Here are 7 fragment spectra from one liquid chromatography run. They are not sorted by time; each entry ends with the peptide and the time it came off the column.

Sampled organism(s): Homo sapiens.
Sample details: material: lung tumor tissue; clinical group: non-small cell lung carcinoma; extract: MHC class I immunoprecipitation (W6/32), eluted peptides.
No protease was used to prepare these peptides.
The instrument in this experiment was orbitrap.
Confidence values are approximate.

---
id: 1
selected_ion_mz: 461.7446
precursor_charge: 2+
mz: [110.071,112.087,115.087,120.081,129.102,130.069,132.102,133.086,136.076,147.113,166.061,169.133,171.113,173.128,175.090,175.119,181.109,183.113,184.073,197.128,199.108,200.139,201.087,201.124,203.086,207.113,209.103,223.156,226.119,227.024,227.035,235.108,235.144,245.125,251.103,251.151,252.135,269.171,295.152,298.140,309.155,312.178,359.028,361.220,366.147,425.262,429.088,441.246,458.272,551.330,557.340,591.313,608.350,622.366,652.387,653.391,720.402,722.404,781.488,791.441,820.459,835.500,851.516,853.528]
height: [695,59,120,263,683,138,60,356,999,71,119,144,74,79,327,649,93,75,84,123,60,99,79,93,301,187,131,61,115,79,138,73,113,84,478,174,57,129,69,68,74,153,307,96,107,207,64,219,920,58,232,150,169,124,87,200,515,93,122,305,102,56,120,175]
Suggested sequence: MAYVPVSR 0.99
Peak assignments:
* 175.119 = y_1
* 361.220 = y_3
* 458.272 = y_4
* 557.340 = y_5
* 720.402 = y_6
* 791.441 = y_7
* 203.086 = b_2
* 366.147 = b_3
* 245.125 = y_2-NH3
* 441.246 = y_4-NH3
* 175.090 = a_2
* 112.087 = imm. R-NH3
* 136.076 = imm. Y
tR = 32.7 min

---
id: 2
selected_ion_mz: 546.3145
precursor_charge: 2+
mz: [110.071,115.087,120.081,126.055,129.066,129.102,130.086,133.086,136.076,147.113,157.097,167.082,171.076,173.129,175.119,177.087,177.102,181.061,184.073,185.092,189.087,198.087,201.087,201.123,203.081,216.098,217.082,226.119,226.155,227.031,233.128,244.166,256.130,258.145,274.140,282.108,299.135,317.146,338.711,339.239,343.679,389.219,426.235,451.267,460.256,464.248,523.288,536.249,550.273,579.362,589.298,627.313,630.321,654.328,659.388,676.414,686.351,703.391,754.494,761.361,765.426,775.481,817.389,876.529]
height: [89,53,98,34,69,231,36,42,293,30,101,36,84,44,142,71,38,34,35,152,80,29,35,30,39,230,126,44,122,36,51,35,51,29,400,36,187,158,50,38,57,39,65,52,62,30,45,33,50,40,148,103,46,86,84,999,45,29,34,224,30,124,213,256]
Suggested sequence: TNTVPKLYR 0.99
Peak assignments:
* 175.119 = y_1
* 451.267 = y_3
* 579.362 = y_4
* 676.414 = y_5
* 338.711 = y_5++
* 775.481 = y_6
* 876.529 = y_7
* 216.098 = b_2
* 317.146 = b_3
* 659.388 = y_5-NH3
* 198.087 = b_2-H2O
* 299.135 = b_3-H2O
* 173.129 = int. TV-CO
* 201.123 = int. TV
* 226.155 = int. PK
* 339.239 = int. PKL
* 136.076 = imm. Y
tR = 30.9 min

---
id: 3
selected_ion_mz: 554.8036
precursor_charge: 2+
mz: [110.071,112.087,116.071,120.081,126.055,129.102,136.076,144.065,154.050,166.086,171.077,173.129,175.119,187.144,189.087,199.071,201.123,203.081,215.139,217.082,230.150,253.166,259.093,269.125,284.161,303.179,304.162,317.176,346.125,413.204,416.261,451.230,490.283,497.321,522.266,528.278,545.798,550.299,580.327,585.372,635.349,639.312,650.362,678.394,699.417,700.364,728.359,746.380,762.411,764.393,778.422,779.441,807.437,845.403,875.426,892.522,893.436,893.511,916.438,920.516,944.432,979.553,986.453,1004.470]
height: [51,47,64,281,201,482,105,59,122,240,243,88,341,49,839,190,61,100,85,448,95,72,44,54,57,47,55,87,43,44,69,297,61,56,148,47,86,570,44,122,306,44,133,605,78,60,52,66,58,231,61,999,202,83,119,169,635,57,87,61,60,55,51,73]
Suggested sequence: ESLTKVFER 0.99
Peak assignments:
* 175.119 = y_1
* 304.162 = y_2
* 451.230 = y_3
* 550.299 = y_4
* 678.394 = y_5
* 779.441 = y_6
* 892.522 = y_7
* 979.553 = y_8
* 490.283 = y_8++
* 217.082 = b_2
* 762.411 = y_6-NH3
* 199.071 = b_2-H2O
* 413.204 = b_4-H2O
* 189.087 = a_2
* 545.798 = p-H2O++
* 173.129 = int. SL-CO
* 187.144 = int. LT-CO
* 201.123 = int. SL
* 215.139 = int. LT
* 230.150 = int. TK
* 112.087 = imm. R-NH3
* 120.081 = imm. F
Likely interfering peptide: SEEEIREAF (2+, m/z 555.26): y_1 166.086, b_3 346.125, y_4 522.266, y_5 635.349, y_6 764.393, y_7 893.436, b_8 944.432
tR = 44.1 min

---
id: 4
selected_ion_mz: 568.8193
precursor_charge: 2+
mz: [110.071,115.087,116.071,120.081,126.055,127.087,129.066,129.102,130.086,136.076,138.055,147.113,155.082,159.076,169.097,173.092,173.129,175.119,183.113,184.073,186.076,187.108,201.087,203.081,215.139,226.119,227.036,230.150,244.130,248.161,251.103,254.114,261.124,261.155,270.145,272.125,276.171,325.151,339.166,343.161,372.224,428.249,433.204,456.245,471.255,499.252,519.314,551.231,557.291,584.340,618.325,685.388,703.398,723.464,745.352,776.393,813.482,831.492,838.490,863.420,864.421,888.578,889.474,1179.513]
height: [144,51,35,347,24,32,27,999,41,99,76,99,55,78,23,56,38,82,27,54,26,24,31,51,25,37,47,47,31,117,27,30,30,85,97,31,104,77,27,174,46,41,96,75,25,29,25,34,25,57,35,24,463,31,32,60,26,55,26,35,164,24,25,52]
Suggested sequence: SAFKPSSAITK 0.99
Peak assignments:
* 147.113 = y_1
* 248.161 = y_2
* 519.314 = y_5
* 703.398 = y_7
* 831.492 = y_8
* 159.076 = b_2
* 618.325 = b_6
* 776.393 = b_8
* 889.474 = b_9
* 129.102 = y_1-H2O
* 130.086 = y_1-NH3
* 230.150 = y_2-H2O
* 685.388 = y_7-H2O
* 813.482 = y_8-H2O
* 254.114 = int. PSS-H2O
* 272.125 = int. PSS
* 343.161 = int. PSSA
* 456.245 = int. PSSAI
* 557.291 = int. PSSAIT
* 120.081 = imm. F
tR = 27.6 min

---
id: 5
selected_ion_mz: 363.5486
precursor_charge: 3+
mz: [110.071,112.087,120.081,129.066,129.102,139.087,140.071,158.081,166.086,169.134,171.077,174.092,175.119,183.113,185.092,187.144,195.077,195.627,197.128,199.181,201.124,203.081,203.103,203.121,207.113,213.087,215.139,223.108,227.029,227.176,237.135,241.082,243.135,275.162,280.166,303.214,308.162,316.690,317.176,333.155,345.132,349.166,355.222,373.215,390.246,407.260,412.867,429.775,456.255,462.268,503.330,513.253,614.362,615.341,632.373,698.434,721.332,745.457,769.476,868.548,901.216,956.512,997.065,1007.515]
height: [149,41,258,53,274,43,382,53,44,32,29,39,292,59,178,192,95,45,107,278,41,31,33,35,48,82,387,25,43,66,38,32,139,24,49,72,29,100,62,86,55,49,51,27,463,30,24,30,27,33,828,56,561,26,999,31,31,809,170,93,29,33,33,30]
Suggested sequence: ETLLEISKR 0.99
Peak assignments:
* 175.119 = y_1
* 303.214 = y_2
* 390.246 = y_3
* 195.627 = y_3++
* 503.330 = y_4
* 632.373 = y_5
* 316.690 = y_5++
* 745.457 = y_6
* 429.775 = y_7++
* 614.362 = y_5-H2O
* 615.341 = y_5-NH3
* 213.087 = b_2-H2O
* 203.103 = a_2
* 183.113 = int. IS-H2O
* 187.144 = int. TL-CO
* 197.128 = int. TL-H2O
* 199.181 = int. LL-CO
* 201.124 = int. IS
* 215.139 = int. TL
* 227.176 = int. LL
* 243.135 = int. LE
* 112.087 = imm. R-NH3
tR = 41.3 min

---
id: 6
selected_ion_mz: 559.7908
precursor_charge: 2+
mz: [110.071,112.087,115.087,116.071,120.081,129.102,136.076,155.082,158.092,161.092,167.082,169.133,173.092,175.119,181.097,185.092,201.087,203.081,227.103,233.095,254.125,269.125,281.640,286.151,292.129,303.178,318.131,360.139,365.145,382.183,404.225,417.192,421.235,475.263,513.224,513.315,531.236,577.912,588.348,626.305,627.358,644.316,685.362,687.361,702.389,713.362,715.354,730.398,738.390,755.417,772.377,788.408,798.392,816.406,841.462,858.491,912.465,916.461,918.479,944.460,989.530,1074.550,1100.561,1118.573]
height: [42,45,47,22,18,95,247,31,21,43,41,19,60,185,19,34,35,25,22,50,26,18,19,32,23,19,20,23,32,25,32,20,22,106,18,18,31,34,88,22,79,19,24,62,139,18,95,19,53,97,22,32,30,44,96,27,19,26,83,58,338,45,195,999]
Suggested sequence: EMRNLATQR 0.99
Peak assignments:
* 175.119 = y_1
* 303.178 = y_2
* 404.225 = y_3
* 475.263 = y_4
* 588.348 = y_5
* 702.389 = y_6
* 858.491 = y_7
* 989.530 = y_8
* 417.192 = b_3
* 531.236 = b_4
* 644.316 = b_5
* 715.354 = b_6
* 816.406 = b_7
* 944.460 = b_8
* 158.092 = y_1-NH3
* 286.151 = y_2-NH3
* 685.362 = y_6-NH3
* 841.462 = y_7-NH3
* 421.235 = y_7-NH3++
* 513.224 = b_4-H2O
* 626.305 = b_5-H2O
* 798.392 = b_7-H2O
* 233.095 = a_2
* 687.361 = a_6
* 788.408 = a_7
* 916.461 = a_8
* 1118.573 = p
* 112.087 = imm. R-NH3
tR = 20.5 min

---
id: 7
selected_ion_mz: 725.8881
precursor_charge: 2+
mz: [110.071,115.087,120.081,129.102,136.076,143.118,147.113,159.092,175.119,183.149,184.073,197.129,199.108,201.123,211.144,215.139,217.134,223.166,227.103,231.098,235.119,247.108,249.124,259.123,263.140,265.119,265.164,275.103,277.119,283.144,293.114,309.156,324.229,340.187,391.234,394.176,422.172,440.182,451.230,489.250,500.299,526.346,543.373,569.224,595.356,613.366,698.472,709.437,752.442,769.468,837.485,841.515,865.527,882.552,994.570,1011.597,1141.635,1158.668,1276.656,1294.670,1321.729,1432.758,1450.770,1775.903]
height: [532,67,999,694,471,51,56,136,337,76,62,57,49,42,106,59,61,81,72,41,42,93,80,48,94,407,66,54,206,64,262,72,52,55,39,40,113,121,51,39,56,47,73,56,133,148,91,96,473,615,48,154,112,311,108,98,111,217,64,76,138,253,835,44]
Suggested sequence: EYFELPELVRR 0.99
Peak assignments:
* 175.119 = y_1
* 543.373 = y_4
* 769.468 = y_6
* 882.552 = y_7
* 1011.597 = y_8
* 1158.668 = y_9
* 1321.729 = y_10
* 293.114 = b_2
* 440.182 = b_3
* 569.224 = b_4
* 1276.656 = b_10
* 526.346 = y_4-NH3
* 752.442 = y_6-NH3
* 865.527 = y_7-NH3
* 994.570 = y_8-NH3
* 1141.635 = y_9-NH3
* 275.103 = b_2-H2O
* 422.172 = b_3-H2O
* 265.119 = a_2
* 1450.770 = p
* 183.149 = int. LP-CO
* 199.108 = int. PE-CO
* 211.144 = int. LP
* 227.103 = int. PE
* 249.124 = int. FE-CO
* 277.119 = int. FE
* 340.187 = int. ELP
* 595.356 = int. PELVR
* 120.081 = imm. F
* 136.076 = imm. Y
tR = 67.4 min